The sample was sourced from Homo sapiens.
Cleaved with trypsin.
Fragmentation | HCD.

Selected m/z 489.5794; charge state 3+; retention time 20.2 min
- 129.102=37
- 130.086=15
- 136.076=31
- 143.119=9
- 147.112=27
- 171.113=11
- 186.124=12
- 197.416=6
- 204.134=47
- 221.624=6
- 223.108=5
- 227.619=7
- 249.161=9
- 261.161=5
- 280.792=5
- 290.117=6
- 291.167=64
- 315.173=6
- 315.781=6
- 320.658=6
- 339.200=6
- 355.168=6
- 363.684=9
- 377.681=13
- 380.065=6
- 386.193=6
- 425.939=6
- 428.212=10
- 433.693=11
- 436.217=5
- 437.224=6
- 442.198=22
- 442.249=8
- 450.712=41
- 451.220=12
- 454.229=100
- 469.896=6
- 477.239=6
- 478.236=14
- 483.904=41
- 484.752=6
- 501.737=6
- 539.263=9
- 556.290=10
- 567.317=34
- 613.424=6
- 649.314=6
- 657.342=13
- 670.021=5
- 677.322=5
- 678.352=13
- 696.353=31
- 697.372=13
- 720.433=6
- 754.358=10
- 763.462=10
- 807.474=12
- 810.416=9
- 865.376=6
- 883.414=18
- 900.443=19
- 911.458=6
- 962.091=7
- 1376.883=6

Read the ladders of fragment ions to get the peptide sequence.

Precursor m/z = 489.5794, charge = 3+, neutral mass = 1465.716 Da.

y ions, from the C-terminus, starting at water plus a proton (19.018):
y1 147.112: +128.094 = K
y2 204.134: +57.022 = G
y3 291.167: +87.033 = S
y4 454.229: +163.062 = Y
y5 567.317: +113.088 = L/I
y6 696.353: +129.036 = E
y8 911.458: +215.105 = possibly N + T, or Q + S (order not shown)
MH+ exceeds the last y ion by 555.27, corresponding to a gap that this step does not resolve

b series, N-terminal end first, starting from the mass of a proton (1.007):
b? 171.113: +170.106 = possibly A + V, or G + L/I (order not shown)
b? 442.249: +271.136 = possibly D + R (order not shown)
b? 556.290: +114.041 = N
b? 657.342: +101.052 = T

Joining the ladders at b 657.342 and y 696.353: 114.04 = N

Sequence with mass gaps: [gap 170.106][gap 271.136]NTNELYSGK. Any L could be I.

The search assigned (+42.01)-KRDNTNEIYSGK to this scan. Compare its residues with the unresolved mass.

170.106 Da is (+42.01)-K, whose residues add up to 170.106.
271.136 Da is RD, whose residues add up to 271.128.
Its calculated mass is 1465.716 Da, and the precursor gives 1465.716.

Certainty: firm, 99%
Explained peaks:
454.229  y4
291.167  y3
204.134  y2
450.712  b7 2+
483.904  precursor-NH3 3+
129.102  y1-H2O
567.317  y5
696.353  y6
136.076  imm. Y
147.112  y1
442.198  b7-NH3 2+
130.086  y1-NH3
377.681  b6-NH3 2+
657.342  b5
678.352  y6-H2O
186.124  y2-H2O
171.113  b1
754.358  b6-NH3
556.290  b4
539.263  b4-NH3
143.119  a1
442.249  b3
227.619  y4 2+
320.658  b5-NH3 2+
386.193  b6 2+
221.624  b3 2+
911.458  y8
436.217  y4-H2O